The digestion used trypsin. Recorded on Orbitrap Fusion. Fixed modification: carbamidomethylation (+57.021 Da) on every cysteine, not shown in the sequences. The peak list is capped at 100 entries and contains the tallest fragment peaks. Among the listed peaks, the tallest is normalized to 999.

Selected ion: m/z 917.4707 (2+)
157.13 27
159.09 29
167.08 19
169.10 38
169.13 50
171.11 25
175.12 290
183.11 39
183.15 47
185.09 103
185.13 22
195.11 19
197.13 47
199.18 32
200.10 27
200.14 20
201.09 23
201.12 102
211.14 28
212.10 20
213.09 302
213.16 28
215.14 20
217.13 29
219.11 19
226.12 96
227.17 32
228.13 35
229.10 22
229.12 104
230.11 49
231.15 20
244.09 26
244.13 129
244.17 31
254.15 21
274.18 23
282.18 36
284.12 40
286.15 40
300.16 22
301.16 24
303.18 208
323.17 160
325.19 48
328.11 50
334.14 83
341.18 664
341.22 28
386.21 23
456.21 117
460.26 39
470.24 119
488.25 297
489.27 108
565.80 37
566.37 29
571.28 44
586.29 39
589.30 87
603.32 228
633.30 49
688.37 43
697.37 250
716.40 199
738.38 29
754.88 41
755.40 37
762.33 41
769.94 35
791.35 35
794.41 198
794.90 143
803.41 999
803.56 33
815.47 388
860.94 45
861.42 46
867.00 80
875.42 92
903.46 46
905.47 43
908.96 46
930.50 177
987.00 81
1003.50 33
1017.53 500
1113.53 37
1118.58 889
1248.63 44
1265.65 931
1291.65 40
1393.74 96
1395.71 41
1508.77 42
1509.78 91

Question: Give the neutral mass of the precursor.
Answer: Taking the proton mass 1.00728 off the m/z and then multiplying by 2 gives 1832.927 Da.

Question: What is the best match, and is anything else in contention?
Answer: LDPDKFTSDVLNSVQR
Assignment confidence: high
Other contenders: -

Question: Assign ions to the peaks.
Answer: [(175.12, "y1+"), (185.09, "int DP-CO"), (200.14, "int LN-CO"), (201.12, "a2+"), (213.09, "int DP"), (213.16, "int VL"), (228.13, "int LN"), (229.12, "b2+"), (244.13, "int DK"), (286.15, "y2-NH3+"), (303.18, "y2+"), (328.11, "int DPD"), (341.18, "int PDK"), (456.21, "int DPDK"), (488.25, "int PDKF"), (586.29, "y5-NH3+"), (589.30, "int PDKFT"), (603.32, "y5+"), (688.37, "y12-H2O++"), (697.37, "y12++"), (716.40, "y6+"), (754.88, "y13++"), (794.41, "y14-H2O++"), (794.90, "y14-NH3++"), (803.41, "y14++"), (815.47, "y7+"), (860.94, "y15++"), (908.96, "precursor-NH3++"), (930.50, "y8+"), (1017.53, "y9+"), (1118.58, "y10+"), (1248.63, "y11-NH3+"), (1265.65, "y11+"), (1393.74, "y12+"), (1508.77, "y13+")]

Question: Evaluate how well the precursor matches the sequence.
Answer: Using the theoretical m/z of 917.4707, one obtains an error of 0.0 ppm.

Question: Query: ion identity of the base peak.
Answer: At m/z 803.41: y14++, corresponding to the last 14 residues (PDKFTSDVLNSVQR), charge 2+.

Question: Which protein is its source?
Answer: Uncharacterized protein (SPO2723, Q5LPX3, Ruegeria pomeroyi), residues 202 to 217.